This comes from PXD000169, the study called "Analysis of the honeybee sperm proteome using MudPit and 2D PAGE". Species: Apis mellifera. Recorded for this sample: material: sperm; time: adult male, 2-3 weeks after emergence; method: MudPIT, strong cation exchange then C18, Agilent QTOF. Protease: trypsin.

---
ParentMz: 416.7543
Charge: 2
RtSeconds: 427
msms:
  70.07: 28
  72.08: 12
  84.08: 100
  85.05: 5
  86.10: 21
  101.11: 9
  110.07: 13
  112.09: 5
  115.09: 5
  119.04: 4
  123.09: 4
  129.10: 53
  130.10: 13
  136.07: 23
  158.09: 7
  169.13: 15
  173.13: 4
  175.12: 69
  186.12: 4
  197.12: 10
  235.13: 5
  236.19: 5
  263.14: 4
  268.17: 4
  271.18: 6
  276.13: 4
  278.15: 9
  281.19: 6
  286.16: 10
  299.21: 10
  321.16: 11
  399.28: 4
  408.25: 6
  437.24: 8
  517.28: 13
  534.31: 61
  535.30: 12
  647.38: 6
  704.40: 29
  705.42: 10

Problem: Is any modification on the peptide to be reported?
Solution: Modifications to report: none.

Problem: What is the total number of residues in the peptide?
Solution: Residue count: 7.

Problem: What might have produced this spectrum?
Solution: KGLPVYR
Certainty: very strong, 99%

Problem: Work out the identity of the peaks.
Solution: imm(P) (70.07) | imm(V) (72.08) | imm(K-NH3) (84.08) | imm(L/I) (86.10) | a1 (101.11) | imm(R-NH3) (112.09) | imm(Y) (136.07) | y1-NH3 (158.09) | y1 (175.12) | b2 (186.12) | int PV (197.12) | int VY (263.14) | int GLP (268.17) | b3-H2O (281.19) | b3 (299.21) | y2-NH3 (321.16) | y3 (437.24) | y4-NH3 (517.28) | y4 (534.31) | y4 iso1 (535.30) | y5 (647.38) | y6 (704.40)